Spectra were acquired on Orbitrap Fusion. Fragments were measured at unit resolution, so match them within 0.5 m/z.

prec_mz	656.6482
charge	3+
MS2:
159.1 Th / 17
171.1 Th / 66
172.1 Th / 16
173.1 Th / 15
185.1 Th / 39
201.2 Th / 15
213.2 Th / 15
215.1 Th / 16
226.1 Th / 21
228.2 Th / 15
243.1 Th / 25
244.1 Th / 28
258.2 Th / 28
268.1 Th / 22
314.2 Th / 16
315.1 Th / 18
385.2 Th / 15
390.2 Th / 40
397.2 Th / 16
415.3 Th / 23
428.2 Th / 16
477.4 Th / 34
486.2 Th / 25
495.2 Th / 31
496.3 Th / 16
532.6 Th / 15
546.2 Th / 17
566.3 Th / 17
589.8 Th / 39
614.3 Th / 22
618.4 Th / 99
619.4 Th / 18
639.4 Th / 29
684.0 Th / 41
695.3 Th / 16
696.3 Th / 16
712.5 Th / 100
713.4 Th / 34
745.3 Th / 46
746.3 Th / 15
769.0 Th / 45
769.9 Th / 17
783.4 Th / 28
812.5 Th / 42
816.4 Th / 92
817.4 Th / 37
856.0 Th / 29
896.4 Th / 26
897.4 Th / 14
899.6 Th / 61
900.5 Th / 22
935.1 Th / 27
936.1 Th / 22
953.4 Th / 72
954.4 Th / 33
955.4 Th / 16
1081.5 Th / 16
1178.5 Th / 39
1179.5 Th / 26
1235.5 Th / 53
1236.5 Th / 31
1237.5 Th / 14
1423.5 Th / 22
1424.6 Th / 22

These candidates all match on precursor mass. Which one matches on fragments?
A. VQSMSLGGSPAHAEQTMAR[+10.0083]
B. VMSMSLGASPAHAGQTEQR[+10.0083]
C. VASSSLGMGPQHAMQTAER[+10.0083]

C fits best.

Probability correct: 99%
Peaks accounted for: 171.1 [b2+], 185.1 [y1+], 258.2 [b3+], 314.2 [y2+], 385.2 [y3+], 477.4 [y8++], 486.2 [y4+], 589.8 [y10++], 614.3 [y5+], 618.4 [y11++], 684.0 [y12++], 712.5 [y13++], 745.3 [y6+], 746.3 [y6+ isotope], 769.0 [y14++], 783.4 [b16-H2O++], 812.5 [y15++], 816.4 [y7+], 817.4 [y7+ isotope], 856.0 [y16++], 899.6 [y17++], 935.1 [y18++], 953.4 [y8+], 954.4 [y8+ isotope], 1081.5 [y9+], 1178.5 [y10+], 1179.5 [y10+ isotope], 1235.5 [y11+], 1236.5 [y11+ isotope], 1423.5 [y13+], 1424.6 [y13+ isotope]